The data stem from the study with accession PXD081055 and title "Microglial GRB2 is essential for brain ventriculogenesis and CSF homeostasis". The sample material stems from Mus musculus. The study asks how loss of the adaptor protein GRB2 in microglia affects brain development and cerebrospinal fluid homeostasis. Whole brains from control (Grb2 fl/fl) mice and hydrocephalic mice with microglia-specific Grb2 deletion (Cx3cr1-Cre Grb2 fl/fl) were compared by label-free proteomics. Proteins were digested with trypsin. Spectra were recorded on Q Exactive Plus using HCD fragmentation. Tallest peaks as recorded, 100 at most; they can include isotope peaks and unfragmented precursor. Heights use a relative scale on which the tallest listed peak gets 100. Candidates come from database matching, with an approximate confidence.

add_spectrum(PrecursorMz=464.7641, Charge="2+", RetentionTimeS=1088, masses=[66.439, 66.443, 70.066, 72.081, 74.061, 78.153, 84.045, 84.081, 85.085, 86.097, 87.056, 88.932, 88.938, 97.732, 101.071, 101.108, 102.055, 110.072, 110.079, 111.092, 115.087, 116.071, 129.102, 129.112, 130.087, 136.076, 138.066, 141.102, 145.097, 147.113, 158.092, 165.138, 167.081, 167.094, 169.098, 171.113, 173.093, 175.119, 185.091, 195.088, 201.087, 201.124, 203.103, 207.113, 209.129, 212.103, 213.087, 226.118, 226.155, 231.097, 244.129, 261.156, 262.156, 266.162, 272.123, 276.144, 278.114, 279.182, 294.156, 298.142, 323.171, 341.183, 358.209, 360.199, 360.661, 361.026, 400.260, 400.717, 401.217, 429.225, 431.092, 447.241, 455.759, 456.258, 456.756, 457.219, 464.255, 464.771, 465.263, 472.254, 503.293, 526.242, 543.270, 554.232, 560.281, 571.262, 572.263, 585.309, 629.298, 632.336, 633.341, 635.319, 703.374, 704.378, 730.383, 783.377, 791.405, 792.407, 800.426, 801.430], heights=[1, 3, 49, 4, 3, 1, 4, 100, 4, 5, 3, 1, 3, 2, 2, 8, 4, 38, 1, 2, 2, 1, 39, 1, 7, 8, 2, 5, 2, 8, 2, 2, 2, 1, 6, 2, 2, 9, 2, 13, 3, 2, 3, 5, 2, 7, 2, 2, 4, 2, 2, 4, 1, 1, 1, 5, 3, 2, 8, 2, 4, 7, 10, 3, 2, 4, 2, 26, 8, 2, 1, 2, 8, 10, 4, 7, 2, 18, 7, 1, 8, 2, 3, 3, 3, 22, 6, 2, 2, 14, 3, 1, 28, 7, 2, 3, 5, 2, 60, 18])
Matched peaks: 175.12 is y1 +R, 503.29 is y4 +TNL, 632.34 is y5 +E, 703.37 is y6 +A, 800.43 is y7 +P, 400.72 is y7^2, 226.16 is b2 +KP, 158.09 is y1-NH3, 209.13 is b2-NH3, 279.18 is b3-H2O, 101.11 is a1, 455.76 is precursor-H2O^2, 298.14 is internal-PAE, 70.07 is Imm-P, 74.06 is Imm-T, 84.05 is Imm-E-H2O, 84.08 is Imm-K-NH3, 86.10 is Imm-L/I, 87.06 is Imm-N, 102.06 is Imm-E, 129.11 is Imm-R, 85.09 is Imm-K-NH3 iso1, 401.22 is y7^2 iso1, 633.34 is y5 iso1, 704.38 is y6 iso1, 801.43 is y7 iso1
Sequence: KPAETNLR
Assignment confidence: very strong, 99%
Other contenders: none
Mods: none
Monoisotopic mass: 927.5138 Da
Mass error: -0.1 ppm
Matched intensity: 52%
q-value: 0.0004
Precursor neutral mass: 927.514 Da
Residues whose order the peaks leave open: T5-L7